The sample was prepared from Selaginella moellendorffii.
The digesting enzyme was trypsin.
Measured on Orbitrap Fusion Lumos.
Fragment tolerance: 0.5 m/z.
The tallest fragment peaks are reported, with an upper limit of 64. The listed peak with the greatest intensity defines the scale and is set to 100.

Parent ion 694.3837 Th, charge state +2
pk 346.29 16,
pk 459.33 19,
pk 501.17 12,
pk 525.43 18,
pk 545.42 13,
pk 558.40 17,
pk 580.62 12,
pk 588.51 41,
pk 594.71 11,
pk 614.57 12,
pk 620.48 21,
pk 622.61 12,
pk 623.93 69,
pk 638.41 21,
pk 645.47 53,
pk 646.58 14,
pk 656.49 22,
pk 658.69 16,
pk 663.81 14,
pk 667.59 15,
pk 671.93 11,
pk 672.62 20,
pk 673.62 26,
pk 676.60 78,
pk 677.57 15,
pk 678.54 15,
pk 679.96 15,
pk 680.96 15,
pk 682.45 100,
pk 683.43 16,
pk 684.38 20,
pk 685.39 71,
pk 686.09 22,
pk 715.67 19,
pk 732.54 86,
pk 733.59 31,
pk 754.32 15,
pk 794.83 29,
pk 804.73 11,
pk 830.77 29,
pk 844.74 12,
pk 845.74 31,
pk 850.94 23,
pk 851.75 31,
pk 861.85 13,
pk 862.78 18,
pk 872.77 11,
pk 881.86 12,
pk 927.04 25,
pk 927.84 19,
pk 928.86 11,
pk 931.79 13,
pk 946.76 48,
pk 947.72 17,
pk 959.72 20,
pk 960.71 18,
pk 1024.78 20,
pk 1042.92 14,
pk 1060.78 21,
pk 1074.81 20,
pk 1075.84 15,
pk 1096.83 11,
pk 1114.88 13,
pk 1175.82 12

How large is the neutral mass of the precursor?
1386.753 Da; that is (m/z − 1.00728) times 2.

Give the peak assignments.
346.29 → y3
459.33 → y4
645.47 → y5
732.54 → y6
845.74 → y7
946.76 → y8
1074.81 → y9
594.71 → y10++
656.49 → b6
525.43 → b5-H2O
638.41 → b6-H2O
685.39 → parent-H2O++
646.58 → y5 iso1
733.59 → y6 iso1
947.72 → y8 iso1
1075.84 → y9 iso1

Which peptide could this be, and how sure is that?
EALQTLSWIAQK
Certainty: 99%

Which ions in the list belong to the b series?
b6.